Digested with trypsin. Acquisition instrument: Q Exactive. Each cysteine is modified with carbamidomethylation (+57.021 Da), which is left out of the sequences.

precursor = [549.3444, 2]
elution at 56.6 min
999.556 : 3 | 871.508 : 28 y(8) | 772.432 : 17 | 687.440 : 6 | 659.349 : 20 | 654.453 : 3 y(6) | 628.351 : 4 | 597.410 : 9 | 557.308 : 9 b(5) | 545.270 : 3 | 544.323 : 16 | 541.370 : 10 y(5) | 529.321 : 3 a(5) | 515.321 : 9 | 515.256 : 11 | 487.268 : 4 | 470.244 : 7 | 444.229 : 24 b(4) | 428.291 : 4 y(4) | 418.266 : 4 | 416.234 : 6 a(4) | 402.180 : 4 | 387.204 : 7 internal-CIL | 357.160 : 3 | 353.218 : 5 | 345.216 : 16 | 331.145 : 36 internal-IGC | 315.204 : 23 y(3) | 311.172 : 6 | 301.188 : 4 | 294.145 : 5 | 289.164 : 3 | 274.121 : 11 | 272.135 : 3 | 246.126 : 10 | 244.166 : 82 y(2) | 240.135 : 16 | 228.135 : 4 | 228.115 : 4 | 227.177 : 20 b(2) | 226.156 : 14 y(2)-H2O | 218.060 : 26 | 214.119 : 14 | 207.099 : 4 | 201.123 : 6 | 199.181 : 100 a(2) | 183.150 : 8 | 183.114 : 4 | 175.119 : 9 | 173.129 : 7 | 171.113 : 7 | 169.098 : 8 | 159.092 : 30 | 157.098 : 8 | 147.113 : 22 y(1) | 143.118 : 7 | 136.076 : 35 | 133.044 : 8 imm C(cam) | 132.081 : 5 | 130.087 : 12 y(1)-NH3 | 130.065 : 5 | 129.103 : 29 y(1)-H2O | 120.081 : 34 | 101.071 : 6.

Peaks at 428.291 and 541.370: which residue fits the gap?
They sit 113.079 apart, and that matches leucine or isoleucine (L/I) (residue mass 113.084).

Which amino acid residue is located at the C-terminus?
Lysine (K).

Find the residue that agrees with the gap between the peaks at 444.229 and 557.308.
The peaks are 113.079 apart, matching leucine or isoleucine (L/I) with residue mass 113.084.

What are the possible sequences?
1. LIGCILLAPK (confidence 99%)

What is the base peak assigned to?
For m/z 199.181, the assignment is a(2): the first 2 residues (LI), charge 1+, minus CO.

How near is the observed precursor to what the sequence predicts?
Calculation gives m/z 549.3412, hence an error of +5.8 ppm.

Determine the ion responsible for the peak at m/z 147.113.
m/z 147.113 is identified as y(1), representing the last residue (K), charge 1+.